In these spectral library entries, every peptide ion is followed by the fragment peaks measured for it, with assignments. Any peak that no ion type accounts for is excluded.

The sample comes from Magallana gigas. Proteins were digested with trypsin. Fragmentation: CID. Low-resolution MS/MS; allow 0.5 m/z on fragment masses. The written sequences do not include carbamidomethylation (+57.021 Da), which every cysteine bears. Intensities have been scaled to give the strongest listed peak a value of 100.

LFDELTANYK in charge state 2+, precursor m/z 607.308
233.2 → 18 a2
261.2 → 14 b2
310.3 → 5 y2
358.3 → 4 b3-H2O
376.3 → 11 b3
424.3 → 11 y3
478.3 → 6 y4-NH3
495.3 → 24 y4
505.3 → 13 b4
579.3 → 4 y5-NH3
596.4 → 54 y5
598.5 → 54 precursor-H2O^2
618.4 → 7 b5
701.4 → 7 b6-H2O
709.4 → 25 y6
719.4 → 9 b6
772.4 → 6 b7-H2O
790.5 → 6 b7
821.5 → 7 y7-NH3
838.5 → 17 y7
935.5 → 5 y8-H2O
953.5 → 100 y8
954.4 → 19 y8 isotope
1067.5 → 4 b9
Probability: 99%

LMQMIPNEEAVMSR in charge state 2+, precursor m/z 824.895
373.2 → 6 b3
393.2 → 2 y3
486.3 → 3 b4-H2O
504.2 → 8 b4
505.2 → 2 b4 isotope
589.3 → 6 a5
600.3 → 3 b5-NH3
601.3 → 1 b5-NH3 isotope
617.3 → 22 b5
618.3 → 7 b5 isotope
703.0 → 10 y12^2
1032.4 → 100 y9
1033.4 → 45 y9 isotope
1145.4 → 6 y10
1146.5 → 4 y10 isotope
1276.5 → 3 y11
1277.5 → 2 y11 isotope
Probability: 99%

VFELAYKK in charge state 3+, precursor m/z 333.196
219.2 → 9 a2
247.1 → 5 b2
311.9 → 2 y5^2
327.3 → 3 precursor-H2O^3
367.4 → 17 y6-H2O^2
376.4 → 26 y6^2
449.9 → 100 y7^2
Probability: 98%

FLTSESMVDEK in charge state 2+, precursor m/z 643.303
233.2 → 7 a2
261.2 → 8 b2
276.2 → 3 y2
362.3 → 4 b3
391.3 → 6 y3
490.3 → 2 y4
513.3 → 4 y9^2
578.3 → 2 b5
621.3 → 4 y5
622.4 → 1 y5 isotope
634.4 → 100 precursor-H2O^2
708.3 → 9 y6
709.4 → 3 y6 isotope
768.3 → 14 a7
837.4 → 5 y7
877.4 → 3 b8-H2O
878.5 → 1 b8-H2O isotope
895.4 → 3 b8
896.5 → 2 b8 isotope
924.4 → 10 y8
925.4 → 4 y8 isotope
1010.5 → 3 b9
1025.4 → 39 y9
1026.4 → 14 y9 isotope
Probability: 99%

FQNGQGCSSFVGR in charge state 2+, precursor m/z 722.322
232.1 → 13 y2
259.1 → 6 b2-NH3
276.1 → 15 b2
331.3 → 9 y3
478.3 → 13 y4
558.3 → 10 b5-NH3
565.3 → 10 y5
566.4 → 4 y5 isotope
575.4 → 11 b5
584.8 → 16 y11^2
648.9 → 10 y12^2
652.3 → 20 y6
653.4 → 6 y6 isotope
713.5 → 100 precursor-H2O^2
775.4 → 5 b7-NH3
812.4 → 11 y7
862.3 → 6 b8-NH3
869.4 → 52 y8
870.4 → 19 y8 isotope
997.4 → 9 y9
1054.5 → 25 y10
1055.4 → 9 y10 isotope
1096.5 → 9 b10-NH3
1097.6 → 5 b10-NH3 isotope
1151.5 → 6 y11-NH3
1168.5 → 51 y11
1169.5 → 25 y11 isotope
1194.5 → 5 b11-H2O
1195.4 → 10 b11-NH3
1196.5 → 4 b11-NH3 isotope
1212.5 → 10 b11
1213.5 → 7 b11 isotope
Probability: 99%